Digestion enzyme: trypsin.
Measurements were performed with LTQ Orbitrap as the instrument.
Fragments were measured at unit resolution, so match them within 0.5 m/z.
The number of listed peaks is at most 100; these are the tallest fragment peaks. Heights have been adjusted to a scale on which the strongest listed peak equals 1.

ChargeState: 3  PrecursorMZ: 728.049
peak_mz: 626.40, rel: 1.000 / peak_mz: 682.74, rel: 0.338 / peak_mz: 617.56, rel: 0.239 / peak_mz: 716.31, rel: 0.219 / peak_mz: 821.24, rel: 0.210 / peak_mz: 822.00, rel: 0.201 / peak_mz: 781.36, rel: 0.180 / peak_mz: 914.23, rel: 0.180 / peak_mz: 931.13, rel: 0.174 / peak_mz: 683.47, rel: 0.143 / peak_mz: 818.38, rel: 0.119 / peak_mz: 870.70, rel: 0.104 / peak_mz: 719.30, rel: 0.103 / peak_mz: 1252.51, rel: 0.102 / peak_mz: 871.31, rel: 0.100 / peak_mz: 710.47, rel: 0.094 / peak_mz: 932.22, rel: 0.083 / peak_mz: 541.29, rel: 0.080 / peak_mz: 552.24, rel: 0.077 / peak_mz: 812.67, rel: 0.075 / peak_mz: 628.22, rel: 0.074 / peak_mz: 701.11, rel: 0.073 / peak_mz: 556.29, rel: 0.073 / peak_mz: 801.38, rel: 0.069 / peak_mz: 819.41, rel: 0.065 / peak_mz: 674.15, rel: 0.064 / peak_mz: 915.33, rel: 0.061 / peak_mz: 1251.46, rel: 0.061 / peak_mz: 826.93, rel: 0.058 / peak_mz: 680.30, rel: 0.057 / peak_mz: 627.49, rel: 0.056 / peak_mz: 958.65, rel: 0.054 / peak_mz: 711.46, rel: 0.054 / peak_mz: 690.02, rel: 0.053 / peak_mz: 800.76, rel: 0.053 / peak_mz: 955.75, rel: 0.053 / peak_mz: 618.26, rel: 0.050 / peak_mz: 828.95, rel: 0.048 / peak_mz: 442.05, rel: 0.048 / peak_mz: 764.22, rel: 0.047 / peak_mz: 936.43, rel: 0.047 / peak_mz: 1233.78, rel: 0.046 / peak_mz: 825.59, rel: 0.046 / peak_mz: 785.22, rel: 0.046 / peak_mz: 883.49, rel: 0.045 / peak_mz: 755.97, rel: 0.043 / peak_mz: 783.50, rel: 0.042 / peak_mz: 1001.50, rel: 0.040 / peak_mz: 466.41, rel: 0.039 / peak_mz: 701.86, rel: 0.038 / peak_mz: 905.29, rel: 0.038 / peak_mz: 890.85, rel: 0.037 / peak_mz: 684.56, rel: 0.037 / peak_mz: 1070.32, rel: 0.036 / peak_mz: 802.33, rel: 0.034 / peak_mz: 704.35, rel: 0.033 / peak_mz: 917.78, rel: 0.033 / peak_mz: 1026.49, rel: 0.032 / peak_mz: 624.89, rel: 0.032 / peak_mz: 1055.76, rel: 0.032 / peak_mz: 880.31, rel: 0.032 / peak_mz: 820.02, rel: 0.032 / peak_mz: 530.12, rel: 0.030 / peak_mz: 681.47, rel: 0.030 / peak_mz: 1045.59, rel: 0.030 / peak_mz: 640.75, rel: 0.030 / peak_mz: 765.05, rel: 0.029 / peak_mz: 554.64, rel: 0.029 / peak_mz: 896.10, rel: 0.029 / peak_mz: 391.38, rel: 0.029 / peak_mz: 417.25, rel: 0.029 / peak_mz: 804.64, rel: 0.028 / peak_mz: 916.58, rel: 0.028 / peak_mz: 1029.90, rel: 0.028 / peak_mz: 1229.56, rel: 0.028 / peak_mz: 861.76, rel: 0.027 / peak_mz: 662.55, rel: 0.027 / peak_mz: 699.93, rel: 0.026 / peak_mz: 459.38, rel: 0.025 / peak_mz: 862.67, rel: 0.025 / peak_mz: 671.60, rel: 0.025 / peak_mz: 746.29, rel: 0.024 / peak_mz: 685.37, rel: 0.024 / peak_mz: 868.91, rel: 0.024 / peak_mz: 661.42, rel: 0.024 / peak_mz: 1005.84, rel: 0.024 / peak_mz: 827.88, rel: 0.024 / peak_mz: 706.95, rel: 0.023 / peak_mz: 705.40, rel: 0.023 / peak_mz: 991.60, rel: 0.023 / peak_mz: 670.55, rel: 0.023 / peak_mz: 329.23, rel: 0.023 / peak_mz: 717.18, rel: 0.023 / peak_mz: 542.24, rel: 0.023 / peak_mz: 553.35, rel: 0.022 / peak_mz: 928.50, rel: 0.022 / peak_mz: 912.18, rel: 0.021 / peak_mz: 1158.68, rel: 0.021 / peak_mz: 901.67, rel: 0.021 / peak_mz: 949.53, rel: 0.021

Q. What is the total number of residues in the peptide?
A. Its length is 18 residues.

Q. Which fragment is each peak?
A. y4 = 552.24, y5 +Q = 680.30, y6 +T = 781.36, y8 +NM = 1026.49, y10 +PQ = 1251.46, y10(2+) = 626.40, y11(2+) +L = 682.74, y13(2+) +NY = 821.24, y14(2+) +V = 870.70, b3 +TNL = 329.23, b5 +IV = 541.29, b7 +NY = 818.38, b7-17 = 801.38, b5 iso1 = 542.24, y4 iso1 = 553.35, y5 iso1 = 681.47, b7-17 iso1 = 802.33, b7 iso1 = 819.41

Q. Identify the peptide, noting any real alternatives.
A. TNLIVNYLPQNMTQEELR[Label:13C(6)] - 0.99

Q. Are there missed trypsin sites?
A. None were missed.

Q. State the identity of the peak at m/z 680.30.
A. That's y5 at m/z 680.30, in other words the last 5 residues (QEELR), charge 1+.

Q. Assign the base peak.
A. The peak at m/z 626.40 is y10(2+): the last 10 residues (PQNMTQEELR), charge 2+.

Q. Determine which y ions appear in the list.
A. y4, y5, y6, y8, y10, y11, y13 and y14.